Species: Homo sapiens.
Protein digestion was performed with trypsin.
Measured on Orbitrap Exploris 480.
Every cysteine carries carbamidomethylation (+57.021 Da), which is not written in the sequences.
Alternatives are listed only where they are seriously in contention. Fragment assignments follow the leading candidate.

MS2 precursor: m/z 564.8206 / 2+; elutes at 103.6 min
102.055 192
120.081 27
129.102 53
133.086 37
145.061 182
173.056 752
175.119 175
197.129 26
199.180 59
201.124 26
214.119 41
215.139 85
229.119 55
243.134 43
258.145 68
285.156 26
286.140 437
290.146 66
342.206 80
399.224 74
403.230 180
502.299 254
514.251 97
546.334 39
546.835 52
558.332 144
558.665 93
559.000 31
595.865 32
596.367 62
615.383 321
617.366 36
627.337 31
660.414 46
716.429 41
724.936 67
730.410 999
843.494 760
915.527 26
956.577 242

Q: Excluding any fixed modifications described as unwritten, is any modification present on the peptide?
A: Yes, as follows: carbamylation on the N-terminus.

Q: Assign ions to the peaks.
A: y1 +R 175.119; y2 +D 290.146; y3 +L 403.230; y4 +V 502.299; y5 +L 615.383; y6 +D 730.410; y7 +I 843.494; y8 +I 956.577; b1 +[Carbamyl]-E 173.056; b2 +I 286.140; b3 +I 399.224; b4 +D 514.251; b5 +L 627.337; a1 145.061; a2 258.145; internal ID-CO 201.124; internal ID 229.119; Imm-E 102.055

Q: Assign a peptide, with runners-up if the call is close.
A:
1) [Carbamyl]-EIIDLVLDR 0.90